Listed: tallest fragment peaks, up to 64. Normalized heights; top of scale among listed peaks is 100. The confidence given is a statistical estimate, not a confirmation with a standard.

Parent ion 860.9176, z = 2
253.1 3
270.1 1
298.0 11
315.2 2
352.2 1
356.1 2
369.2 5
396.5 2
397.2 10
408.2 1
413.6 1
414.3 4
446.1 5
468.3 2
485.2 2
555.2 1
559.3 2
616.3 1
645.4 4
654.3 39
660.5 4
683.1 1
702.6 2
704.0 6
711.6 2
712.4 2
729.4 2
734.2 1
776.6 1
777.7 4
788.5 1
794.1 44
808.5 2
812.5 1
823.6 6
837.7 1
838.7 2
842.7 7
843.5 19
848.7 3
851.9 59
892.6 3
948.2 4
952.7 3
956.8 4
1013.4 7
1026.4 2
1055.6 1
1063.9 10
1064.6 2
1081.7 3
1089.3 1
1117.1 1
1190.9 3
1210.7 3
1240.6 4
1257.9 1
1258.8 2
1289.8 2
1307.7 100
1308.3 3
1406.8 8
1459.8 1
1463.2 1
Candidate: (+57.02)-QEVPEEEYTIELGK (low, 45%); or QE(+57.02)VPEEEYTIELGK (very low, 20%)
Same sequence; the site is what is uncertain.
Observed mass: 1719.821 Da
Annotation, assuming the first:
253.1 3 none
270.1 1 none
298.0 11 b2-NH3
315.2 2 none
352.2 1 none
356.1 2 none
369.2 5 none
396.5 2 none
397.2 10 b3-NH3
408.2 1 none
413.6 1 none
414.3 4 b3
446.1 5 none
468.3 2 none
485.2 2 none
555.2 1 none
559.3 2 none
616.3 1 none
645.4 4 y11-H2O 2+
654.3 39 y11 2+
660.5 4 y6
683.1 1 none
702.6 2 none
704.0 6 y12 2+
711.6 2 none
712.4 2 none
729.4 2 none
734.2 1 none
776.6 1 none
777.7 4 none
788.5 1 none
794.1 44 none
808.5 2 none
812.5 1 none
823.6 6 y7
837.7 1 none
838.7 2 none
842.7 7 none
843.5 19 none
848.7 3 none
851.9 59 precursor-H2O 2+
892.6 3 none
948.2 4 none
952.7 3 y8
956.8 4 none
1013.4 7 none
1026.4 2 none
1055.6 1 none
1063.9 10 none
1064.6 2 none
1081.7 3 y9
1089.3 1 none
1117.1 1 none
1190.9 3 none
1210.7 3 y10
1240.6 4 none
1257.9 1 none
1258.8 2 none
1289.8 2 none
1307.7 100 y11
1308.3 3 none
1406.8 8 y12
1459.8 1 none
1463.2 1 none

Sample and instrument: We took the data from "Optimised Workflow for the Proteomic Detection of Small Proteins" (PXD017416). This sample is of Bacillus subtilis subsp. subtilis str. 168 origin. Sample details: strain: 168 trp+; material: cells; extract: trypsin digest; method: LTQ Orbitrap Elite, CID. Peptides were generated by digestion with trypsin. The fragmentation method was CID. MS2 resolution: low (0.5 m/z tolerance).